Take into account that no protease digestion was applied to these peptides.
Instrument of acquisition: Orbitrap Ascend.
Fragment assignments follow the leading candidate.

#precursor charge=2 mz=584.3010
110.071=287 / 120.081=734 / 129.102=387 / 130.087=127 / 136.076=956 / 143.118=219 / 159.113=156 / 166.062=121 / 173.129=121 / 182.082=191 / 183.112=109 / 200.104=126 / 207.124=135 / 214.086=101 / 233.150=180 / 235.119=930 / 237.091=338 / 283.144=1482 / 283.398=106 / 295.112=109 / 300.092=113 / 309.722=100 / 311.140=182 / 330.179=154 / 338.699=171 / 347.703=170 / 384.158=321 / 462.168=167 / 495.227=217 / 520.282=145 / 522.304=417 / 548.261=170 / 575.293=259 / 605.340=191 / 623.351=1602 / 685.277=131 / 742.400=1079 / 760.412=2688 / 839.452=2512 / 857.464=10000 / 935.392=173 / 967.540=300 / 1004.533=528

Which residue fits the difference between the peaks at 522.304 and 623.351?
The peaks are 101.047 apart, matching threonine (T) with residue mass 101.048.

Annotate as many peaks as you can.
| m/z | ion |
|---|---|
| 182.082 | y1 |
| 522.304 | y4 |
| 623.351 | y5 |
| 760.412 | y6 |
| 857.464 | y7 |
| 1004.533 | y8 |
| 311.140 | b2 |
| 605.340 | y5-H2O |
| 742.400 | y6-H2O |
| 839.452 | y7-H2O |
| 283.144 | a2 |
| 575.293 | prec-H2O^2 |
| 207.124 | int(PH-CO) |
| 235.119 | int(PH) |
| 110.071 | imm(H) |
| 120.081 | imm(F) |
| 136.076 | imm(Y) |

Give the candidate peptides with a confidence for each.
YFPHTAIRY
Match probability: 0.99

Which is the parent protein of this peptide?
Nuclear factor 1 C-type (NFIC, P08651), residues 388 to 396.

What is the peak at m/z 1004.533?
The peak at m/z 1004.533 belongs to y8, i.e. the last 8 residues (FPHTAIRY), charge 1+.